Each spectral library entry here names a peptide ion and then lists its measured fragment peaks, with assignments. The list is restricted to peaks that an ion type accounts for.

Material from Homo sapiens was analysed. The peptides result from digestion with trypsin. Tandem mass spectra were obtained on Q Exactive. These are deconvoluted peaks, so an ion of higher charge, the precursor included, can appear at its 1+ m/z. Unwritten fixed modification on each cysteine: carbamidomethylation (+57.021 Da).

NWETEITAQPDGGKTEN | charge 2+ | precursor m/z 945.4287
159.092	59	immonium W
213.087	30	int(PD)
231.098	83	int(ET)
273.134	500	a2
284.102	135	b2-NH3
301.129	489	b2
360.139	33	int(ETE)
413.146	45	b3-NH3
430.172	286	b3
455.224	289	int(PDGGK)
513.211	70	b4-H2O
531.220	47	b4
605.291	174	y6
642.252	159	b5-H2O
660.261	82	b5
799.362	45	y8-H2O
800.346	163	y8-NH3
817.368	999	y8
927.417	74	b8-H2O
928.401	221	b8-NH3
1016.466	131	y10
1100.491	71	y11-NH3
1117.511	303	y11
1230.604	42	y12
1359.649	58	y13
1460.671	150	y14
Confidence in the match: 99%